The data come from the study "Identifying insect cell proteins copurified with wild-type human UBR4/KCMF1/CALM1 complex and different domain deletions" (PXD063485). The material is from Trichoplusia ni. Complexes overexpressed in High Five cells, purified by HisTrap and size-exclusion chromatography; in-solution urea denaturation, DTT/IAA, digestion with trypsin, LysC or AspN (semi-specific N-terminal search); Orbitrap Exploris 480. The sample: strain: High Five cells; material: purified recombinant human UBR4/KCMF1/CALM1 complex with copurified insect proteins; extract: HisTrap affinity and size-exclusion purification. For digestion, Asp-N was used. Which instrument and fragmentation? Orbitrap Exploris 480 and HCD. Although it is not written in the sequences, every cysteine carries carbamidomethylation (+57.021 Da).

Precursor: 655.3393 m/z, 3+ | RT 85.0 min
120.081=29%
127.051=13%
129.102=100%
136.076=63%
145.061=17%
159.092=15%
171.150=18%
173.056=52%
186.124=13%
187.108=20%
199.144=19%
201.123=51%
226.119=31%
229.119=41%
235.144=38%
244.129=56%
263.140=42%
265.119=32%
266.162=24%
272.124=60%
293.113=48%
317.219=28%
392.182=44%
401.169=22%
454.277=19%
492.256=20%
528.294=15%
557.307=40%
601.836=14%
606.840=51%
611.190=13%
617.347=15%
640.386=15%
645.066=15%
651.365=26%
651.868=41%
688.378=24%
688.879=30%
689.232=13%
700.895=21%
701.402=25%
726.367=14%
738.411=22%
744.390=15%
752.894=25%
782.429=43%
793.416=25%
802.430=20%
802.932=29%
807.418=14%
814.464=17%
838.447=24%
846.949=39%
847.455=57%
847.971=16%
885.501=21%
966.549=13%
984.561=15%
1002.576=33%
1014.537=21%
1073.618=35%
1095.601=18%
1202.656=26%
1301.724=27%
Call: DGVEYVVEAGKTVYHKVA [0.99]
PTMs: none | Calculated mass: 1963.0051 Da | Mass error: -4.6 ppm | Bond coverage: 11 of 17 | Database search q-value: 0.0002 | From protein: Apolipoprotein D (LOC113503014, A0A7E5WIS6) | Protein positions: 224-241 | Order taken from the database: D1-G2, G10-V13, K16-A18
Peak identities:
- imm. Y, 136.08
- a2+, 145.06
- b2+, 173.06
- a3+, 244.13
- b3+, 272.12
- y3+, 317.22
- int VEY, 392.18
- b4+, 401.17
- y4+, 454.28
- int VYHK, 528.29
- y11++, 601.84
- y5+, 617.35
- y12++, 651.37
- y13++, 700.90
- y13++ 13C, 701.40
- y14++, 782.43
- y15-NH3++, 838.45
- y15++, 846.95
- y15++ 13C, 847.46
- y9-H2O+, 984.56
- y9+, 1002.58
- y10+, 1073.62
- y11+, 1202.66
- y12+, 1301.72